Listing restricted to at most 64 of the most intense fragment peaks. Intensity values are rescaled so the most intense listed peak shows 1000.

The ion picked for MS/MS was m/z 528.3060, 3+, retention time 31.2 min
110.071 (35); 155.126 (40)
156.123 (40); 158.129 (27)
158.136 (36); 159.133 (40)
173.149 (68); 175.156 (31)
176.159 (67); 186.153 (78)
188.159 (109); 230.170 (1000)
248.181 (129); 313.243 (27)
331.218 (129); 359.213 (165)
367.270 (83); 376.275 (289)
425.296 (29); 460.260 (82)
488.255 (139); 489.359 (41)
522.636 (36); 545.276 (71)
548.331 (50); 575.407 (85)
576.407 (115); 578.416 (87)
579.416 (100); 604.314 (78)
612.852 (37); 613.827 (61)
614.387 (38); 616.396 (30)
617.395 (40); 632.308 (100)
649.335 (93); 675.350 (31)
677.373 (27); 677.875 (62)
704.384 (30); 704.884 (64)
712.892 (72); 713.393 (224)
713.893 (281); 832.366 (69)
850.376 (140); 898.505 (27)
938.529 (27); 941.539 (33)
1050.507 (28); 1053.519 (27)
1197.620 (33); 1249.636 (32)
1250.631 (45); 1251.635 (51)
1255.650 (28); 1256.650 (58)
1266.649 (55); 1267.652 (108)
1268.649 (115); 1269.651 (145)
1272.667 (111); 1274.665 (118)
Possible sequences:
#1 [TMT6plex]-EEGSW[Dioxidation]K[TMT6plex]K[TMT6plex] 90%
PTMs: a TMT 6/10/11-plex tag on the N-terminus, dioxidation on W5, a TMT 6/10/11-plex tag on K6 and a TMT 6/10/11-plex tag on K7; Molecular formula: C62[13C]12H118N13[15N]3O21; Monoisotopic mass: 1581.8971 Da; Error: -0.6 ppm; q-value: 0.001
Fragment matches: 230.170 -> tag ion | 376.275 -> y1 | 359.213 -> b1 | 850.376 -> b5 | 488.255 -> b2 | 331.218 -> a1 | 632.308 -> b4 | 367.270 -> y2++ | 460.260 -> a2 | 604.314 -> a4 | 545.276 -> b3 | 832.366 -> b5-H2O | 548.331 -> y5++ | 612.852 -> y6++

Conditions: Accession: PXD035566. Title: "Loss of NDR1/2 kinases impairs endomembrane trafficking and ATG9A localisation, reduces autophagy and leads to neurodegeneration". Origin (species): Mus musculus. The study asks how loss of the kinases NDR1 and NDR2 in neurons affects brain proteostasis, endocytosis and autophagy. Hippocampi from five neuron-specific Ndr1/2 double knockout mice and five control littermates at postnatal day 20 were TMT 10-plex labelled and analysed for total proteome and phosphoproteome. Only two runs are deposited: one high-pH fraction of the total proteome acquired with two fragmentation methods. Sample conditions: strain: C57BL/6J background; material: hippocampus; time: postnatal day 20; extract: total proteome (phospho-enrichment flow-through), high-pH reversed-phase fraction; tmt mix: 5 control and 5 Ndr1/2 double knockout hippocampi; fraction: high-pH fraction 4. Cleaved with trypsin. Instrument and fragmentation method: Orbitrap Eclipse, HCD.